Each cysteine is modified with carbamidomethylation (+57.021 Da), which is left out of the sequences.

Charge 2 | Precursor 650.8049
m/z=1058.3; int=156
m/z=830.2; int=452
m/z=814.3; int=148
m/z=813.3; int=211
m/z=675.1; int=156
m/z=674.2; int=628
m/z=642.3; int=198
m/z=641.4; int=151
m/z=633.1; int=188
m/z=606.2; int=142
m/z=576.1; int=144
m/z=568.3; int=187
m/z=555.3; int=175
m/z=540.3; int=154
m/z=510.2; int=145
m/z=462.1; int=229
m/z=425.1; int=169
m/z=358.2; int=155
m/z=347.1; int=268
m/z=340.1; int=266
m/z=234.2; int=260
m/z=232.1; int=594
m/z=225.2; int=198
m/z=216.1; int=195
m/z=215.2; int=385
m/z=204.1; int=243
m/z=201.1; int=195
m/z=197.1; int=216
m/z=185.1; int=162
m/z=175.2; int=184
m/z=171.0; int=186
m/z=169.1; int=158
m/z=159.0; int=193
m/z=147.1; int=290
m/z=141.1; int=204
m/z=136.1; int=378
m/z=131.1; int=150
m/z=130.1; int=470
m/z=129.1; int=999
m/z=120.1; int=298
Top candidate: EIDIGVPDDN(deam)GR (0.99)
Calculated monoisotopic mass: 1299.5943 Da | Bonds covered: 8 of 11 | Observed mass: 1299.595 Da | Order not shown by the fragments: E1-I2, G5-V6, P7-D8
Marked peaks:
m/z=1058.3; int=156; annotation=y10
m/z=830.2; int=452; annotation=y8
m/z=814.3; int=148; annotation=none
m/z=813.3; int=211; annotation=y8-NH3
m/z=675.1; int=156; annotation=y6+i
m/z=674.2; int=628; annotation=y6
m/z=642.3; int=198; annotation=none
m/z=641.4; int=151; annotation=none
m/z=633.1; int=188; annotation=none
m/z=606.2; int=142; annotation=none
m/z=576.1; int=144; annotation=none
m/z=568.3; int=187; annotation=none
m/z=555.3; int=175; annotation=none
m/z=540.3; int=154; annotation=none
m/z=510.2; int=145; annotation=b5-H2O
m/z=462.1; int=229; annotation=y4
m/z=425.1; int=169; annotation=none
m/z=358.2; int=155; annotation=b3
m/z=347.1; int=268; annotation=y3
m/z=340.1; int=266; annotation=b3-H2O
m/z=234.2; int=260; annotation=none
m/z=232.1; int=594; annotation=y2
m/z=225.2; int=198; annotation=b2-H2O
m/z=216.1; int=195; annotation=none
m/z=215.2; int=385; annotation=a2
m/z=204.1; int=243; annotation=none
m/z=201.1; int=195; annotation=none
m/z=197.1; int=216; annotation=none
m/z=185.1; int=162; annotation=none
m/z=175.2; int=184; annotation=y1
m/z=171.0; int=186; annotation=none
m/z=169.1; int=158; annotation=none
m/z=159.0; int=193; annotation=none
m/z=147.1; int=290; annotation=none
m/z=141.1; int=204; annotation=none
m/z=136.1; int=378; annotation=none
m/z=131.1; int=150; annotation=none
m/z=130.1; int=470; annotation=none
m/z=129.1; int=999; annotation=none
m/z=120.1; int=298; annotation=none

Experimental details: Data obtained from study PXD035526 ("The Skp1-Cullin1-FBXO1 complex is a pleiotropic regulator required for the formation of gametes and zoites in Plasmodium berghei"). Biological source: Plasmodium berghei anka. The study examines the role of the SKP1/Cullin1/FBXO1 E3 ubiquitin ligase complex across Plasmodium berghei development. These runs are anti-HA co-immunoprecipitations of HA-tagged complex components (for example RBX1, SKP1, FBXO1, FBXL2, CDPK1) from purified gametocytes or ookinetes, compared with untagged wild-type controls, to identify interacting proteins. Fragments were measured at unit resolution, so match them within 0.5 m/z.